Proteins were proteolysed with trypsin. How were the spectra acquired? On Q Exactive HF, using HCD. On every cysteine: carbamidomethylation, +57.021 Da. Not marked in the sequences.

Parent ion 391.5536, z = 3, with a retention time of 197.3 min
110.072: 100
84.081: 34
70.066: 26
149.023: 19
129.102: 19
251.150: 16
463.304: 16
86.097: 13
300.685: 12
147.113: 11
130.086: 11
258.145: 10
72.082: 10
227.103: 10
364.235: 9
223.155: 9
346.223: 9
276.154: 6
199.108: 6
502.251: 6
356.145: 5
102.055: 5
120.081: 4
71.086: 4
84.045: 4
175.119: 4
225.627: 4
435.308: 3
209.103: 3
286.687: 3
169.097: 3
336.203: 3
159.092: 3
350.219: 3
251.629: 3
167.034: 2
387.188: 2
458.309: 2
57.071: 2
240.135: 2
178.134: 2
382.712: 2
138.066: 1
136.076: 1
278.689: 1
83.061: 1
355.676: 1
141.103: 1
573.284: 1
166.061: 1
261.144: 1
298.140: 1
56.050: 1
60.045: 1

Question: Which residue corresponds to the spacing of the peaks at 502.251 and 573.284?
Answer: The distance between the peaks is 71.033, which fits the residue mass of alanine (A), 71.037.

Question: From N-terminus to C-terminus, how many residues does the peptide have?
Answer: 10 residues long.

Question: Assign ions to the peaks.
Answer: [(70.07, "P immonium"), (72.08, "V immonium"), (84.05, "E-H2O immonium"), (84.08, "K-NH3 immonium"), (86.10, "L/I immonium"), (102.06, "E immonium"), (110.07, "H immonium"), (129.10, "y1-H2O"), (130.09, "y1-NH3"), (141.10, "internal-AP-CO"), (147.11, "y1"), (169.10, "internal-AP"), (199.11, "internal-PE-CO"), (209.10, "internal-HA"), (223.16, "a2"), (227.10, "internal-PE"), (251.15, "b2"), (251.63, "y4^2+"), (258.15, "y2-H2O"), (276.15, "y2"), (298.14, "internal-APE"), (300.69, "b5^2+"), (336.20, "b6^2+"), (346.22, "b3-H2O"), (350.22, "internal-LVH"), (355.68, "y6^2+"), (356.15, "internal-PEE"), (364.24, "b3"), (387.19, "y3-H2O"), (435.31, "a4"), (463.30, "b4"), (502.25, "y4"), (573.28, "y5")]

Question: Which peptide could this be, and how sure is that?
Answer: HLLVHAPEEK
Conf.: secure, 99%